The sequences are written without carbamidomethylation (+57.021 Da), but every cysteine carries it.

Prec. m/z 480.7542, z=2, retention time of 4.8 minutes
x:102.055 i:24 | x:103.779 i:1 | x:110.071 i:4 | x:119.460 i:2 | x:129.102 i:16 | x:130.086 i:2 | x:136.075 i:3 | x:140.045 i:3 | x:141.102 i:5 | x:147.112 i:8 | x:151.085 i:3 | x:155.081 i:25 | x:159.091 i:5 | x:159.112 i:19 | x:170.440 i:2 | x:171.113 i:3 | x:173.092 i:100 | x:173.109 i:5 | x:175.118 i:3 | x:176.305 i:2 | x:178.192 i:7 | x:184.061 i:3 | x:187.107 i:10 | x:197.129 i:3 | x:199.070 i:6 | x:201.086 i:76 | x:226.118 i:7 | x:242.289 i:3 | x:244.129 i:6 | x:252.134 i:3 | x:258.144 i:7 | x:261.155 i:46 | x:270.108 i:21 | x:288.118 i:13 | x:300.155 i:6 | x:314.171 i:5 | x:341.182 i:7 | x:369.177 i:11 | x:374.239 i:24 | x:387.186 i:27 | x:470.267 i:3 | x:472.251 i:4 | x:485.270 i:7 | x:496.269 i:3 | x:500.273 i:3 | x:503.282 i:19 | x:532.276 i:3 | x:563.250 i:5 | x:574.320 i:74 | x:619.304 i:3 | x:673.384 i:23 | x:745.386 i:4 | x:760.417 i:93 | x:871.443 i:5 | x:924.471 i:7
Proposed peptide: AESVAEINK
Est. probability: 99%
Lower-ranked matches: none in contention
Mods: none
Calculated monoisotopic mass: 959.4924 Da
Explained intensity: 82%
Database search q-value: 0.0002
Measured neutral mass: 959.494 Da
Marked peaks: 102.055: Imm-E, 129.102: y1-H2O, 130.086: y1-NH3, 147.112: y1, 159.112: int SV-CO, 171.113: int VA, 173.092: a2, 187.107: int SV, 201.086: b2, 244.129: y2-NH3, 258.144: int SVA, 261.155: y2, 270.108: b3-H2O, 288.118: b3, 300.155: int VAE, 314.171: int AEI, 369.177: b4-H2O, 374.239: y3, 387.186: b4, 485.270: y4-H2O, 503.282: y4, 574.320: y5, 673.384: y6, 760.417: y7, 871.443: y8-H2O

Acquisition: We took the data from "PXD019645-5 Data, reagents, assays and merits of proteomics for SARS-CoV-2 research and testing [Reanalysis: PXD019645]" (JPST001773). Peptides were generated by digestion with trypsin. Mass spectrometer used: Orbitrap Fusion Lumos.